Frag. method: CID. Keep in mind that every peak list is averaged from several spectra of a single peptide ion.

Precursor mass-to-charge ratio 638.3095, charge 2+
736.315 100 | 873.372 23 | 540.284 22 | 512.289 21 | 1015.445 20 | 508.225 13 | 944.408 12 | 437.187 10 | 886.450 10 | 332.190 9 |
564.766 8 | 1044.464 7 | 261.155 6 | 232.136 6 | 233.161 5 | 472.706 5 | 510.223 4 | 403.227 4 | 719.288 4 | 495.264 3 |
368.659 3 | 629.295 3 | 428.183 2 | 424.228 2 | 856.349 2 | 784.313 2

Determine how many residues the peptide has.
Its length is 11 residues.

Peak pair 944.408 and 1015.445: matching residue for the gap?
The spacing comes out at 71.037. That corresponds to alanine (A), residue mass 71.037.

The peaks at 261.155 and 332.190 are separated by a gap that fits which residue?
That is a gap of 71.035, so it matches alanine (A) (residue mass 71.037).

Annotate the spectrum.
736.315 y6 | 873.372 y7 | 540.284 b5 | 512.289 a5 | 1015.445 y9 | 508.225 y9²⁺ | 944.408 y8 | 437.187 y7²⁺ | 332.190 b3 | 564.766 y10²⁺ | 1044.464 b9 | 261.155 b2 | 232.136 y2 | 233.161 a2 | 472.706 y8²⁺ | 510.223 y4 | 403.227 b4 | 719.288 y6-NH3 | 368.659 y6²⁺ | 629.295 precursor-H2O²⁺ | 428.183 y7-H2O²⁺ | 856.349 y7-NH3

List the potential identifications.
  FLAAHPEYDGR 99%

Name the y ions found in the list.
y2, y4, y6, y7, y8, y9 and y10.

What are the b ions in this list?
b2, b3, b4, b5 and b9.

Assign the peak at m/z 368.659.
m/z 368.659 is y6²⁺: the last 6 residues (PEYDGR), charge 2+.

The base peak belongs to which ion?
That's y6 at m/z 736.315, in other words the last 6 residues (PEYDGR), charge 1+.